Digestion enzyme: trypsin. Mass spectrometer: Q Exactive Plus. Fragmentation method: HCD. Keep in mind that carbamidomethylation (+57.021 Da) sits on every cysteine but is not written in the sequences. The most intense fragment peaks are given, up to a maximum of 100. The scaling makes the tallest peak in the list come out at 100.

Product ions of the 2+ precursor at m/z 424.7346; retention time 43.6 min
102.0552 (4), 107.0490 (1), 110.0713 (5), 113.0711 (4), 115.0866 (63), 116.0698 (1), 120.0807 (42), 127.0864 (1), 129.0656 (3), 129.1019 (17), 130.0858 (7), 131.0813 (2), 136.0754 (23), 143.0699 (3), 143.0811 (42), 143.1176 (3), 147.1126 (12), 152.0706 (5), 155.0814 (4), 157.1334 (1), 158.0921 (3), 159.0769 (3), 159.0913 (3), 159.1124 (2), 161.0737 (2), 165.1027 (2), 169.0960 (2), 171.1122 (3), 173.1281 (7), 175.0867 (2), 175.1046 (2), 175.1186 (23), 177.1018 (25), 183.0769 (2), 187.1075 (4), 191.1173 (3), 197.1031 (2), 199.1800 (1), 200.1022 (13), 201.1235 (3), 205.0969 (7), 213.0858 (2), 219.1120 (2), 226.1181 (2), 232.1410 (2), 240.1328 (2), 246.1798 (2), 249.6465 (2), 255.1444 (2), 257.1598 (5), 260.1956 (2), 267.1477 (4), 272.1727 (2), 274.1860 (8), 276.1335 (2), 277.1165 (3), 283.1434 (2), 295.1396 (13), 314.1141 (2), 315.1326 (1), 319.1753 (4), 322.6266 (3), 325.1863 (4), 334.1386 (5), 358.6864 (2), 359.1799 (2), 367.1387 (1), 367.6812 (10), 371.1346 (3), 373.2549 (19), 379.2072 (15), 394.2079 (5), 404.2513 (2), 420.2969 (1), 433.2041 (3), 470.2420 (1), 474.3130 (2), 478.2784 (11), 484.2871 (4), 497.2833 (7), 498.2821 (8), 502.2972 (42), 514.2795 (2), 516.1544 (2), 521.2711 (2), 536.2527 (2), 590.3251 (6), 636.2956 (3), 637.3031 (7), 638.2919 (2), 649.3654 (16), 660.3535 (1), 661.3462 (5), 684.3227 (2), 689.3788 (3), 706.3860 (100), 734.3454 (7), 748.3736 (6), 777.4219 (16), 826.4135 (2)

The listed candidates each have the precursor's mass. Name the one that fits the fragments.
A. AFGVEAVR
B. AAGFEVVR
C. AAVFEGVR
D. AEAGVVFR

B

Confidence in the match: 99%
Identified fragments: 706.3860 y6 | 115.0866 a2 | 502.2972 y4 | 143.0811 b2 | 120.0807 imm. F | 177.1018 internal-GF-CO | 175.1186 y1 | 373.2549 y3 | 649.3654 y5 | 777.4219 y7 | 200.1022 b3 | 274.1860 y2 | 205.0969 internal-GF | 334.1386 internal-GFE | 257.1598 y2-NH3 | 325.1863 y5(2+) | 102.0552 imm. E | 484.2871 y4-H2O | 277.1165 internal-FE | 158.0921 y1-NH3 | 129.0656 internal-AG | 433.2041 internal-GFEV | 276.1335 internal-AGF